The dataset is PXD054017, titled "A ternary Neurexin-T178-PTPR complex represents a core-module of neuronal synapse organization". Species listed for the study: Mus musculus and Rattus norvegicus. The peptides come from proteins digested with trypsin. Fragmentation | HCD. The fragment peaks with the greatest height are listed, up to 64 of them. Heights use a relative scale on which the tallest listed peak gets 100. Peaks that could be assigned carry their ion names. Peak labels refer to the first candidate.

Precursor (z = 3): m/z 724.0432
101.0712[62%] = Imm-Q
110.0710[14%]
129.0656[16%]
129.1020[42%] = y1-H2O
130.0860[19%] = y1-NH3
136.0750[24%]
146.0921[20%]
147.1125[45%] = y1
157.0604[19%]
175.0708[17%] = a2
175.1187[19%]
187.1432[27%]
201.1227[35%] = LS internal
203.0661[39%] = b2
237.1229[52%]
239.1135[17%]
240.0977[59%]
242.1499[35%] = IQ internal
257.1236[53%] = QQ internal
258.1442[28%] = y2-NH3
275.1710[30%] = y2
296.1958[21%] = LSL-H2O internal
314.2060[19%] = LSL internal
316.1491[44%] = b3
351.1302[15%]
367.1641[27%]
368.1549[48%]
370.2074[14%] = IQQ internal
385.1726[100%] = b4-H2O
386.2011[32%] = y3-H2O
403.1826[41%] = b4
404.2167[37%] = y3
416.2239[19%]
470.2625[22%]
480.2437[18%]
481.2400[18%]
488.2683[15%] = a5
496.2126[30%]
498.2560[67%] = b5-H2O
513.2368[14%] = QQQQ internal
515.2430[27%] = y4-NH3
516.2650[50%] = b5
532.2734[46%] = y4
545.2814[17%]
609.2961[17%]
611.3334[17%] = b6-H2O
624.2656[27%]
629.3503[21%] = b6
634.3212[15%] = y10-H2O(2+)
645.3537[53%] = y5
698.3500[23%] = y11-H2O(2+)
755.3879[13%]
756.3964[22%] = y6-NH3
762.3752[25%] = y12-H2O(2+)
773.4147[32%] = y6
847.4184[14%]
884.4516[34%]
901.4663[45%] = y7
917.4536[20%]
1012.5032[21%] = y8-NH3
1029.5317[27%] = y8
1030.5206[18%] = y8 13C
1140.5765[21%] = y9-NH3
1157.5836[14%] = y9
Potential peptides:
- SDLSLIQQQQQQQLQEQK (very strong, 99%)
Modifications: none | Molecular formula: C90H152N28O34 | Precursor error: +2.4 ppm | Intensity explained: 68% | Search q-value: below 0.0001 | Observed mass: 2169.108 Da | Order not fixed by the main ion series: S1-D2